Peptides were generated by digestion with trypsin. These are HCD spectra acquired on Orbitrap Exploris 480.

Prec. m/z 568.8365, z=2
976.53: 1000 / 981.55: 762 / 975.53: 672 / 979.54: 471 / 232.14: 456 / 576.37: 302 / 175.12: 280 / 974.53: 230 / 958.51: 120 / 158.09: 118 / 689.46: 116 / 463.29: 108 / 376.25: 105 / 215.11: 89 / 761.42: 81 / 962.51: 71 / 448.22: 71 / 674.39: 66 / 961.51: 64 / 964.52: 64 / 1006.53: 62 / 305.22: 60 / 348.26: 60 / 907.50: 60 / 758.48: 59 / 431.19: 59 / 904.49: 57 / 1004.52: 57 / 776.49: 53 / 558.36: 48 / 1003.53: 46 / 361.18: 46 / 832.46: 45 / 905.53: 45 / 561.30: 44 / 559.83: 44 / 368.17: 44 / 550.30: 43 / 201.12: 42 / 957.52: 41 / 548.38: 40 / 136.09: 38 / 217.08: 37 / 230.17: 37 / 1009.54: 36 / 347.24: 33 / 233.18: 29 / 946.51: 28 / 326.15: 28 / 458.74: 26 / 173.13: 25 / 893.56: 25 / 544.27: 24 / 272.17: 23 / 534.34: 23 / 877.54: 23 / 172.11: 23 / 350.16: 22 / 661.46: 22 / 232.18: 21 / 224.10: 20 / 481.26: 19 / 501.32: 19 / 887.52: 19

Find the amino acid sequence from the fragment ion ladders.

With m/z 568.8365 and charge 2+, the precursor has a neutral mass of 1135.658 Da.

The y series is read from the C-terminus and starts from water plus a proton (19.018):
y1 175.12: +156.10 = R
y2 232.14: +57.02 = G
y3 361.18: +129.04 = E
y4 448.22: +87.04 = S
y5 561.30: +113.08 = L/I
y6 674.39: +113.09 = L/I
y7 761.42: +87.03 = S
What is left from the last y ion to MH+: 375.25 = A with the terminal +304.21

The b series goes from the N-terminus, and its starting value is a proton (1.007):
b1 376.25: +375.24 = A with the terminal +304.21
b2 463.29: +87.04 = S
b3 576.37: +113.08 = L/I
b4 689.46: +113.09 = L/I
b5 776.49: +87.03 = S
b6 905.53: +129.04 = E
Difference between MH+ less water and the last b ion: 213.13 = a mass that would fit G + R, or N + V

Match: (+304.21)-ASLISEGR, calculated mass 1135.652 Da. These steps cannot tell L from I.

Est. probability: 99%
Ions assigned: [(175.12, "y1"), (232.14, "y2"), (361.18, "y3"), (448.22, "y4"), (561.30, "y5"), (674.39, "y6"), (761.42, "y7"), (376.25, "b1"), (463.29, "b2"), (576.37, "b3"), (689.46, "b4"), (776.49, "b5"), (905.53, "b6"), (158.09, "y1-NH3"), (215.11, "y2-NH3"), (431.19, "y4-NH3"), (544.27, "y5-NH3"), (558.36, "b3-H2O"), (758.48, "b5-H2O"), (887.52, "b6-H2O"), (348.26, "a1"), (548.38, "a3"), (661.46, "a4"), (877.54, "a6"), (559.83, "parent-H2O++"), (305.22, "tag ion")]